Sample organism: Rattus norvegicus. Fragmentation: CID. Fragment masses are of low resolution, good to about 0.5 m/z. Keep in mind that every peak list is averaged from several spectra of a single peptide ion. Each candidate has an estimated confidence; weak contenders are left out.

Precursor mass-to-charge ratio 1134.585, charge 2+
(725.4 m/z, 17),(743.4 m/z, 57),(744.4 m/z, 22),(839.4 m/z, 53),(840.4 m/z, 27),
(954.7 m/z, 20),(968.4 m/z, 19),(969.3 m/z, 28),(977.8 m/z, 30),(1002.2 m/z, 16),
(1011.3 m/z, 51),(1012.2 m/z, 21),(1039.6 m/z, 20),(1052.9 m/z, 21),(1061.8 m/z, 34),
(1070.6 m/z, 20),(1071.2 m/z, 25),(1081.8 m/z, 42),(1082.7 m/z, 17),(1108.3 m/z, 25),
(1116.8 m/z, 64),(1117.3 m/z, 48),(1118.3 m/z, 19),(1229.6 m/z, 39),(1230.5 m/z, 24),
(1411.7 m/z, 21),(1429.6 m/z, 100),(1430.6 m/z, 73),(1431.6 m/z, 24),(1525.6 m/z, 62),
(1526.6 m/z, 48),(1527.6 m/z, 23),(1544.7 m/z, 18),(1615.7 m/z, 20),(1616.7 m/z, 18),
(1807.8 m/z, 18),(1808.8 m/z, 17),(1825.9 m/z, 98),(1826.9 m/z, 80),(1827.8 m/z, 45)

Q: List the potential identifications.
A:
#1 SQVKPIADSLGWQDTGSHITK, probability 0.99

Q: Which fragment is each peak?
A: y(13) (1429.6); y(17) (1825.9); y(17) isotope (1826.9); y(13) isotope (1430.6); b(14) (1525.6); y(7) (743.4); b(8) (839.4); b(14) isotope (1526.6); y(11) (1229.6); b(20)++ (1061.8); y(18)++ (977.8); y(11) isotope (1230.5); y(7) isotope (744.4); y(13)-H2O (1411.7); y(15) (1615.7); b(10) (1039.6); b(18)++ (954.7); y(9)-H2O (968.4); y(14) (1544.7); y(17)-H2O (1807.8); y(15) isotope (1616.7); y(17)-H2O isotope (1808.8); y(7)-H2O (725.4)

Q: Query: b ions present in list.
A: b8, b10, b14, b18 and b20.

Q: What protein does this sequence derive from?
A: Glutamyl aminopeptidase (Enpep, P50123), residues 713 to 733.

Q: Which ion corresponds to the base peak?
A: You are looking at y(13) at m/z 1429.6, which corresponds to the last 13 residues (SLGWQDTGSHITK), charge 1+.